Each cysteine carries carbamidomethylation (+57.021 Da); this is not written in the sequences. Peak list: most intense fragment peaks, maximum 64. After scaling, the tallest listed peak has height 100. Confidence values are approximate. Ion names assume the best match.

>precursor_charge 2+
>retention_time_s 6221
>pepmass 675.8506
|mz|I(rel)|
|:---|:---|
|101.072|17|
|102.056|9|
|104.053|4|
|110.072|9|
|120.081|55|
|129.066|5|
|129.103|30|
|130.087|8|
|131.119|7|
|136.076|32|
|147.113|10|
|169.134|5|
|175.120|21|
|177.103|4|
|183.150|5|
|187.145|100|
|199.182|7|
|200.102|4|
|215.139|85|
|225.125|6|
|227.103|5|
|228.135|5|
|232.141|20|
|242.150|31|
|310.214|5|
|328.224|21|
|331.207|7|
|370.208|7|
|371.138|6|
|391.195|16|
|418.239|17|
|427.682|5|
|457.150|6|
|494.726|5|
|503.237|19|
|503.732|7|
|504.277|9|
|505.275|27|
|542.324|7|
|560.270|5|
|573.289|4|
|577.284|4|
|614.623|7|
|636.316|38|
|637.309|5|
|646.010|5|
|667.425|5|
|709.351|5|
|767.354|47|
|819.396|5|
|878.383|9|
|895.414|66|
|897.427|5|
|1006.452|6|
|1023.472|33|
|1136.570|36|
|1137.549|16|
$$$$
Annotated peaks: y1 +R at 175.12; y2 +G at 232.14; y3 +V at 331.21; y4 +S at 418.24; y5 +S at 505.28; y6 +M at 636.32; y7 +M at 767.35; y8 +Q at 895.41; y9 +Q at 1023.47; b2 +TL at 215.14; b3 +L at 328.22; y8-NH3 at 878.38; y9-NH3 at 1006.45; y9-H2O++ at 503.24; y9-NH3++ at 503.73; y10-NH3++ at 560.27; b3-H2O at 310.21; a2 at 187.15; int(LQ) at 242.15; int(LQQ) at 370.21; imm(Q) at 101.07; imm(M) at 104.05
Rank 1: TLLQQMMSSVGR (99%)
Modifications: none
Elemental formula: C55H99N17O18S2
Precursor mass error: +5.3 ppm
Explained intensity: 62%
Bond coverage: 10 of 11
Protein: Zinc finger and BTB domain-containing protein 7A (ZBTB7A, O95365)
Location: 318-329
Protein's organism: Homo sapiens
Precursor neutral mass: 1349.687 Da
Order not fixed by the main ion series: T1-L2

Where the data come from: Sample from Homo sapiens. Acquired with HCD fragmentation.